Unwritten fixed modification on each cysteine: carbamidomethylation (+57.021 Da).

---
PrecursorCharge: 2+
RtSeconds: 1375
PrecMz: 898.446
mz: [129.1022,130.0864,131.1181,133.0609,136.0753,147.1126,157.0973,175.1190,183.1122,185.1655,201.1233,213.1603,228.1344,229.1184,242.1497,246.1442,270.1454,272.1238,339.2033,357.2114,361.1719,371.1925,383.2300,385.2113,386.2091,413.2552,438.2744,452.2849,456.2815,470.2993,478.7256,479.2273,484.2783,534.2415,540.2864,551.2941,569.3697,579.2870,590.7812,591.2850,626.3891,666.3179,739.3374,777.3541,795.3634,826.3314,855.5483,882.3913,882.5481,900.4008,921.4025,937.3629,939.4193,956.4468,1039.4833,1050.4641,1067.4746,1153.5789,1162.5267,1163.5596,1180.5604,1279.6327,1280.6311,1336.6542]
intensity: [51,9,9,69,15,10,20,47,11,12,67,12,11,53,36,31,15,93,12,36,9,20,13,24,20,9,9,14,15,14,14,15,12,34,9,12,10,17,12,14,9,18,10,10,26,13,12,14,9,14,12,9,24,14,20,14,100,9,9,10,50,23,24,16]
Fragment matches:
m/z 129.1022: internal-VG-28
m/z 133.0609: y1
m/z 157.0973: internal-VG
m/z 185.1655: internal-LV-28
m/z 213.1603: internal-LV
m/z 228.1344: y2-18
m/z 229.1184: y2-17
m/z 242.1497: b2
m/z 246.1442: y2
m/z 272.1238: internal-GVD
m/z 361.1719: y3
m/z 371.1925: internal-VGVD
m/z 385.2113: internal-GVDL
m/z 534.2415: b10^2
m/z 551.2941: a5
m/z 579.2870: b5
m/z 590.7812: b11^2
m/z 591.2850: b11^2 isotope
m/z 666.3179: b6
m/z 777.3541: b7-18
m/z 795.3634: b7
m/z 882.3913: b8
m/z 921.4025: b9-18
m/z 939.4193: b9
m/z 1039.4833: a10
m/z 1050.4641: b10-17
m/z 1067.4746: b10
m/z 1180.5604: b11
m/z 1279.6327: b12
m/z 1280.6311: b12 isotope
m/z 1336.6542: b13
Best match: IQAEHSESGQLVGVDLN - near certain
Modifications: none
Elemental formula: C75H122N22O29
Calculated mass: 1794.8748 Da
Matched intensity: 64%
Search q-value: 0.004
From protein: T-complex protein 1 subunit zeta (CCT6A, P40227)
Location: 466-482
Protein's organism: Homo sapiens
Observed mass: 1794.877 Da
Specificity: one end was not made by the enzyme
Order not fixed by the main ion series: I1-Q2, A3-H5

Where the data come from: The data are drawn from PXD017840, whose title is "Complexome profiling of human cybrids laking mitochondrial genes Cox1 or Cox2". Sample from Homo sapiens. The sample: run type: fraction series; strain: 143B osteosarcoma-derived cybrid; genotype: lacking mitochondrial MT-CO2 (Cox2); extract: blue-native gel slice, in-gel tryptic digest; fraction: 36. The peptides come from proteins digested with trypsin. Measured on Q Exactive (HCD).